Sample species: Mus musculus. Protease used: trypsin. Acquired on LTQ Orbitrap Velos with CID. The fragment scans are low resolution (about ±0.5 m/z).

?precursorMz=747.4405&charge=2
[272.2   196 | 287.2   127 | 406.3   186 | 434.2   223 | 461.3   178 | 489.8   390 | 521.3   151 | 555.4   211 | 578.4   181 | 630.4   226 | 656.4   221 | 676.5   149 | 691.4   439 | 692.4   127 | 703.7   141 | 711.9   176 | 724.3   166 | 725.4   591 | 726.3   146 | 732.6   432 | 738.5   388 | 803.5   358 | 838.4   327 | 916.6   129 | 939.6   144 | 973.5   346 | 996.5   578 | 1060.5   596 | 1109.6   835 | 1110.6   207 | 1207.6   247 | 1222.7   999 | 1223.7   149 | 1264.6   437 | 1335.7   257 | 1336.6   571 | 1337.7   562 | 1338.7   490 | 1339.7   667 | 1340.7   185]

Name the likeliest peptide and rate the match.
{"(+229.16)-GFSGLFTGLIPR": "99%"}

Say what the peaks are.
272.2 = y2, 287.2 = b1, 406.3 = a2, 434.2 = b2, 521.3 = b3, 555.4 = y5, 578.4 = b4, 656.4 = y6, 691.4 = b5, 692.4 = b5 13C, 738.5 = p-H2O(2+), 803.5 = y7, 838.4 = b6, 916.6 = y8, 939.6 = b7, 973.5 = y9, 996.5 = b8, 1060.5 = y10, 1109.6 = b9, 1110.6 = b9 13C, 1207.6 = y11, 1222.7 = b10, 1223.7 = b10 13C

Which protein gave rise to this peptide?
Mitochondrial glutathione transporter SLC25A40 (Slc25a40, Q8BGP6), residues 296 to 307.